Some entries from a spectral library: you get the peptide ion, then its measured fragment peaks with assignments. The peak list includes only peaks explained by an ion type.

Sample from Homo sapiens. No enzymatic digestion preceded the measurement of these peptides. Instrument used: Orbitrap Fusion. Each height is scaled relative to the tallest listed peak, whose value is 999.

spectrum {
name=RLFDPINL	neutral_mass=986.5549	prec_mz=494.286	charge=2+
add_peak(86.096, 418)[immonium L/I] add_peak(87.055, 62)[immonium N] add_peak(88.039, 12)[immonium D] add_peak(112.087, 14)[immonium R-17] add_peak(120.081, 11)[immonium F]
add_peak(132.102, 91)[y1] add_peak(183.149, 18)[int(PI-28)] add_peak(211.145, 17)[int(PI)] add_peak(228.135, 33)[y2-18] add_peak(229.118, 125)[y2-17]
add_peak(246.145, 277)[y2] add_peak(253.166, 23)[b2-17] add_peak(270.193, 25)[b2] add_peak(325.187, 20)[int(PIN)] add_peak(389.266, 25)[a3]
add_peak(417.261, 52)[b3] add_peak(456.281, 17)[y4] add_peak(485.280, 35)[precursor-18^2+] add_peak(514.278, 47)[b4-18] add_peak(515.262, 60)[b4-17]
add_peak(532.288, 766)[b4] add_peak(601.350, 17)[a5] add_peak(629.341, 483)[b5] add_peak(714.430, 289)[a6] add_peak(742.424, 999)[b6]
add_peak(856.465, 363)[b7]
}
Estimated confidence: firm

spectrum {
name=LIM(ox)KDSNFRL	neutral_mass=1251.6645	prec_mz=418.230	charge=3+
add_peak(120.081, 20)[immonium F] add_peak(199.181, 153)[a2] add_peak(227.176, 25)[b2] add_peak(276.137, 24)[int(M(ox)K)] add_peak(435.273, 37)[y3]
add_peak(549.317, 18)[y4] add_peak(619.319, 20)[y5-17] add_peak(636.349, 125)[y5] add_peak(751.376, 252)[y6] add_peak(879.471, 156)[y7]
add_peak(1026.507, 685)[y8] add_peak(1139.594, 289)[y9] add_peak(1252.677, 999)[precursor]
}
Estimated confidence: firm